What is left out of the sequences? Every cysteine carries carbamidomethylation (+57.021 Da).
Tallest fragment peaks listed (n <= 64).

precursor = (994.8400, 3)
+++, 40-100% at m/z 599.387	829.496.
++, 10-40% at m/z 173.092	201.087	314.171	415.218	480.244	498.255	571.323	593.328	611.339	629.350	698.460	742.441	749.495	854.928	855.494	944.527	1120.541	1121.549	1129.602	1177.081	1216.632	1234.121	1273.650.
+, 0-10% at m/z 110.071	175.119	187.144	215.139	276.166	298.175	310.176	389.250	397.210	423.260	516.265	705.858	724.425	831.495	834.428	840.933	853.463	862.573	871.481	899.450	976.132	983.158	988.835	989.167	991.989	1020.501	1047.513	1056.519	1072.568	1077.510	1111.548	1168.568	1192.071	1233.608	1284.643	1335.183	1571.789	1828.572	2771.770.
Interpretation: AELTTLLEQWEKEHGSGQDMVPILTR with an M+1 precursor, probability 0.90
Calculated mass: 2980.4964 Da
Explained intensity: 70%
Bonds covered: 20 of 25
From protein: DDB1- and CUL4-associated factor 1 (DCAF1, Q9Y4B6)
Protein's organism: Homo sapiens
Precursor neutral mass: 2981.498 Da (M+1 peak)
Residues the ladder does not order: A1-E2, W10-E11, K12-E13, G17-Q18, P22-I23
Fragment matches: 175.119 -> y1, 276.166 -> y2, 389.250 -> y3, 599.387 -> y5, 698.460 -> y6, 829.496 -> y7, 944.527 -> y8, 1129.602 -> y10, 1216.632 -> y11, 1273.650 -> y12, 705.858 -> y13++, 834.428 -> y15++, 991.989 -> y17++, 1120.541 -> y19++, 1177.081 -> y20++, 201.087 -> b2, 314.171 -> b3, 415.218 -> b4, 516.265 -> b5, 629.350 -> b6, 871.481 -> b8, 1571.789 -> b13, 854.928 -> b14++, 1192.071 -> b21++, 1047.513 -> y18-NH3++, 397.210 -> b4-H2O, 498.255 -> b5-H2O, 611.339 -> b6-H2O, 724.425 -> b7-H2O, 853.463 -> b8-H2O, 173.092 -> a2, 988.835 -> prec-NH3+++, 187.144 -> internal-LT-CO, 215.139 -> internal-LT, 110.071 -> imm H, 989.167 -> prec-NH3+++ M+1

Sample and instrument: The sample material stems from Homo sapiens. Digestion protease: trypsin. The experiment used HCD for fragmentation.